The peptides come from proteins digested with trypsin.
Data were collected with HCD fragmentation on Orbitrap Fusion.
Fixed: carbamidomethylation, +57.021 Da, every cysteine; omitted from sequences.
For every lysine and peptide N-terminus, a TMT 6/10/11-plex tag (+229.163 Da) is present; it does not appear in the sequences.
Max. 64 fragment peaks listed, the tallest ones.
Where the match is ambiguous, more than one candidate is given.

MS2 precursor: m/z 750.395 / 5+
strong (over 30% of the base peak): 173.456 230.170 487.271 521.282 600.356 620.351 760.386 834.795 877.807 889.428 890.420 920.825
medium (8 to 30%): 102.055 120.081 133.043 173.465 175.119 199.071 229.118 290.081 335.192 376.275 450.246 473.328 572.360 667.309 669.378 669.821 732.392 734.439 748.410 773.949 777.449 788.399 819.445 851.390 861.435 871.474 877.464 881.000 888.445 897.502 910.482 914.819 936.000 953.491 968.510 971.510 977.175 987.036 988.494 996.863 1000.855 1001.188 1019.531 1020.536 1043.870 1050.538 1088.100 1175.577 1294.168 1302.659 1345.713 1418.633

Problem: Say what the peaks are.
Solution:
| m/z | ion |
|---|---|
| 175.12 | y1 +R |
| 450.25 | y3 +FQ |
| 521.28 | y4 +A |
| 620.35 | y5 +V |
| 748.41 | y6 +Q |
| 819.45 | y7 +A |
| 1019.53 | y9 +EA |
| 773.95 | y12^2 +KAV |
| 881.00 | y14^2 +VD |
| 987.04 | y16^2 +PD |
| 777.45 | y17^3 +K |
| 834.80 | y19^3 +GD |
| 877.81 | y20^3 +E |
| 920.83 | y21^3 +E |
| 996.86 | y23^3 +EV |
| 487.27 | b2 +EQ |
| 600.36 | b3 +I |
| 760.39 | b4 +C |
| 889.43 | b5 +E |
| 988.49 | b6 +V |
| 1418.63 | b10 |
| 888.45 | b11^2 +K |
| 877.46 | b17^3 |
| 910.48 | b18^3 +V |
| 953.49 | b19^3 +E |
| 977.18 | b20^3 +A |
| 1000.86 | b21^3 +A |
| 572.36 | a3 |
| 732.39 | a4 |
| 861.44 | a5 |
| 229.12 | internal-EV |
| 290.08 | internal-CE |
| 102.06 | imm. E |
| 120.08 | imm. F |
| 133.04 | imm. C(cam) |
| 230.17 | cleaved tag |
| 1001.19 | b21^3 iso1 |
| 1020.54 | y9 iso1 |

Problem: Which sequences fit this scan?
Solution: EQICEVEEGDKPDVDKAVEAAQVAFQR (99%)